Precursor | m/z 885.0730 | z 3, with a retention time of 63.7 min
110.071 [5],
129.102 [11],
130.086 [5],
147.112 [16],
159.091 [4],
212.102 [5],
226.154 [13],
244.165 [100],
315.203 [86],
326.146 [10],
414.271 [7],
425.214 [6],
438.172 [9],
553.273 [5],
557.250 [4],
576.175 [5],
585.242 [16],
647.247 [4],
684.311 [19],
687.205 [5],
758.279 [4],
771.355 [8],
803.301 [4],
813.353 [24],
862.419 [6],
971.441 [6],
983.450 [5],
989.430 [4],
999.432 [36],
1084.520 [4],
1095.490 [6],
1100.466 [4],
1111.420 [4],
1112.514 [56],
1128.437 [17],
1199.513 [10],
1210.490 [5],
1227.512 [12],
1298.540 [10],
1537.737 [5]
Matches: {"NADHFVEWIPNNVQTAHC[Trioxidation]DVAPK": "80%"}
Neutral mass: 2652.197 Da
Peak annotations:
110.071 [5] [H immonium],
129.102 [11] [y1-H2O],
130.086 [5] [y1-NH3],
147.112 [16] [y1],
159.091 [4] [W immonium],
212.102 [5] [int PN],
226.154 [13] [y2-H2O],
244.165 [100] [y2],
315.203 [86] [y3],
326.146 [10] [int PNN],
414.271 [7] [y4],
425.214 [6] [int PNNV],
438.172 [9] [b4],
553.273 [5] [int PNNVQ],
557.250 [4] [a5],
576.175 [5] [none],
585.242 [16] [b5],
647.247 [4] [none],
684.311 [19] [b6],
687.205 [5] [none],
758.279 [4] [none],
771.355 [8] [y14++],
803.301 [4] [none],
813.353 [24] [b7],
862.419 [6] [none],
971.441 [6] [a8],
983.450 [5] [none],
989.430 [4] [y9],
999.432 [36] [b8],
1084.520 [4] [a9],
1095.490 [6] [b9-NH3],
1100.466 [4] [y10-NH3],
1111.420 [4] [none],
1112.514 [56] [b9],
1128.437 [17] [none],
1199.513 [10] [none],
1210.490 [5] [none],
1227.512 [12] [none],
1298.540 [10] [none],
1537.737 [5] [none]

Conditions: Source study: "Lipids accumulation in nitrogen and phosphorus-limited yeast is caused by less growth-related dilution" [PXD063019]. Species in the dataset: Yarrowia lipolytica and Rhodotorula toruloides. The protein sample was treated with trypsin for digestion. Fragmented by HCD.